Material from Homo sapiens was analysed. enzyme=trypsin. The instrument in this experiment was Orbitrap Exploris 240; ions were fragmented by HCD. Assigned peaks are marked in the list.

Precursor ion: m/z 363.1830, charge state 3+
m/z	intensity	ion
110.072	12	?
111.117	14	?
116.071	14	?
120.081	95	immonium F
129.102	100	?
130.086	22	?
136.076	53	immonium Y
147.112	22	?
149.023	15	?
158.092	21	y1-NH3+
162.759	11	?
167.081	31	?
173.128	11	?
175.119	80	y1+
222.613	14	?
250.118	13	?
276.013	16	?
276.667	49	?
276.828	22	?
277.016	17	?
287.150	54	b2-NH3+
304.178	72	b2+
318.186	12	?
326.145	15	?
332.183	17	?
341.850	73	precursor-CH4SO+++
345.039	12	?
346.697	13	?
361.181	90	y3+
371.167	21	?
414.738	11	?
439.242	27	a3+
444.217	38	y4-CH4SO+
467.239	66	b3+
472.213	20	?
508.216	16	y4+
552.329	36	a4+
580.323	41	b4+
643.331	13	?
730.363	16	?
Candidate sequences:
  FRYLM[Oxidation]GER	secure, 98%
Modifications: oxidation on M5 | Molecular formula: C48H74N14O13S | Monoisotopic mass: 1086.5280 Da | Matched intensity: 59% | Bond coverage: 5 of 7 | Protein match: L-lactate dehydrogenase A chain (LDHA, P00338) | Position in protein: 170-177 | Taxon: Homo sapiens | Residues the ladder does not order: F1-R2, G6-E7